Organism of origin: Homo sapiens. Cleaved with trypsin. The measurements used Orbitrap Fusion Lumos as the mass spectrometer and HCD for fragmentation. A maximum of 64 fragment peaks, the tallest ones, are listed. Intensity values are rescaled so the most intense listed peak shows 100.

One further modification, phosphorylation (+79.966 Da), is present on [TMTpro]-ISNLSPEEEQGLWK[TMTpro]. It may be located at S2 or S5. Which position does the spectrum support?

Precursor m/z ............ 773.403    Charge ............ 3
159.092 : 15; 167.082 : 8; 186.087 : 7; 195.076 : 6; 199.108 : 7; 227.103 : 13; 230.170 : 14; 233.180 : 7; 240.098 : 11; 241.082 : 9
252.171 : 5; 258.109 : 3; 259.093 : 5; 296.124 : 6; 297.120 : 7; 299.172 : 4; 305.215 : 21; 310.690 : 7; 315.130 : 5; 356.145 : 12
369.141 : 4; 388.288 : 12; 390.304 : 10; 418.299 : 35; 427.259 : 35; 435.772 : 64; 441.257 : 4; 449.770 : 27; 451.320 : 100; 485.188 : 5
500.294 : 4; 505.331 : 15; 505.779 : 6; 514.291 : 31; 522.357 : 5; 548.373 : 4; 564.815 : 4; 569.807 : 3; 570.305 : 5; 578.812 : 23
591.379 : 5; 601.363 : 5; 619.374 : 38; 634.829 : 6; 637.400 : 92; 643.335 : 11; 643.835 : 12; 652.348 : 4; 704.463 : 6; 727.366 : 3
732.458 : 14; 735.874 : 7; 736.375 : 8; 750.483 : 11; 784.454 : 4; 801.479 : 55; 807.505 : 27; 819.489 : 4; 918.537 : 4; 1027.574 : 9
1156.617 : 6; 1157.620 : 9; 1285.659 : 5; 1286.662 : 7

Evidence: b2 at 505.331, b3 at 619.374 and b4 at 732.458. Fits S5. Does not fit S2. S5 is the modified position, so the peptide reads [TMTpro]-ISNLS[Phospho]PEEEQGLWK[TMTpro].

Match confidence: high, 99%
Annotated peaks: 451.320 (y1); 637.400 (y2); 801.479 (b5-H3PO4); 619.374 (b3); 418.299 (b1); 807.505 (y4); 305.215 (whole tag); 159.092 (imm(W)); 505.331 (b2); 732.458 (b4); 227.103 (int PE); 356.145 (int PEE); 240.098 (int EQ-H2O); 750.483 (y3); 390.304 (a1); 1027.574 (b7-H3PO4); 241.082 (int EE-H2O); 310.690 (y2-NH3^2+); 186.087 (int QG); 297.120 (int EQG-H2O); 199.108 (int PE-CO); 1286.662 (b9-H3PO4 M+1); 1156.617 (b8-H3PO4); 704.463 (a4); 601.363 (b3-H2O); 259.093 (int EE); 591.379 (a3); 485.188 (int PEEE); 315.130 (int EQG); 1285.659 (b9-H3PO4); 918.537 (y5-NH3); 299.172 (int QGL); 258.109 (int EQ)